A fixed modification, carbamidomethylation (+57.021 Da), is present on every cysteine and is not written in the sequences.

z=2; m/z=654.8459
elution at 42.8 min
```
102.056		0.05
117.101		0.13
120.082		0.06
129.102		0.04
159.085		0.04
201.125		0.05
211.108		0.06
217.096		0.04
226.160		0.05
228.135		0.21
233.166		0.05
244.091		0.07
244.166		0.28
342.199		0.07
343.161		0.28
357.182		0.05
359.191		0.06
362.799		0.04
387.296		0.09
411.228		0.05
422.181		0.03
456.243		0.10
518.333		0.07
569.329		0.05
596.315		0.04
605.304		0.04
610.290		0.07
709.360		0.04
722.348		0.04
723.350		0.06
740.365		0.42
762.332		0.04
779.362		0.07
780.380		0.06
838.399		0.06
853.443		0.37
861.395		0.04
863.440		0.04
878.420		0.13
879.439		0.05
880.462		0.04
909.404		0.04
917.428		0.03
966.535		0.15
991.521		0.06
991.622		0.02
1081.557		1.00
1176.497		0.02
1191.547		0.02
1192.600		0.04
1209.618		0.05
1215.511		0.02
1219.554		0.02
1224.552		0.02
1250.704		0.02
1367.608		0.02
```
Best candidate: VQDLLSFFDPK 0.99
Elemental formula: C62H93N13O18 | Share of listed intensity explained: 67% | Bond coverage: 7 of 10 | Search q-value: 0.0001 | Precursor neutral mass: 1307.677 Da | Order taken from the database: S6-F8, P10-K11
Peak assignments:
```
102.056		0.05 ?
117.101		0.13 ?
120.082		0.06 imm. F
129.102		0.04 y1-H2O
159.085		0.04 ?
201.125		0.05 LS internal
211.108		0.06 b2-NH3
217.096		0.04 ?
226.160		0.05 ?
228.135		0.21 b2
233.166		0.05 ?
244.091		0.07 QD internal
244.166		0.28 y2
342.199		0.07 ?
343.161		0.28 b3
357.182		0.05 ?
359.191		0.06 y3
362.799		0.04 ?
387.296		0.09 ?
411.228		0.05 ?
422.181		0.03 ?
456.243		0.10 b4
518.333		0.07 ?
569.329		0.05 b5
596.315		0.04 y10-H2O++
605.304		0.04 y10++
610.290		0.07 ?
709.360		0.04 ?
722.348		0.04 y6-H2O
723.350		0.06 ?
740.365		0.42 y6
762.332		0.04 ?
779.362		0.07 ?
780.380		0.06 ?
838.399		0.06 ?
853.443		0.37 y7
861.395		0.04 ?
863.440		0.04 ?
878.420		0.13 ?
879.439		0.05 ?
880.462		0.04 ?
909.404		0.04 ?
917.428		0.03 ?
966.535		0.15 y8
991.521		0.06 ?
991.622		0.02 ?
1081.557		1.00 y9
1176.497		0.02 ?
1191.547		0.02 ?
1192.600		0.04 y10-NH3
1209.618		0.05 y10
1215.511		0.02 ?
1219.554		0.02 ?
1224.552		0.02 ?
1250.704		0.02 ?
1367.608		0.02 ?
```

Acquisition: The sample under study is from Actinidia chinensis. Extracellular vesicles (pollensomes) were isolated from the medium of kiwi pollen germinated in vitro and profiled by proteomics. The aim was to characterise the vesicle proteome and its markers such as ALIX homolog. EVs pelleted by ultracentrifugation (100000 g) from germination medium, lysed in RIPA, S-trap trypsin digestion, RP-HPLC (C18 microflow) on TripleTOF 6600+, data-dependent acquisition (Top 30). Experimental condition: material: extracellular vesicles from pollen; treatment: germinated pollen; medium: germination medium (10% sucrose, boric acid, calcium nitrate). Enzyme used for proteolysis: trypsin. Spectrometer: TripleTOF 6600.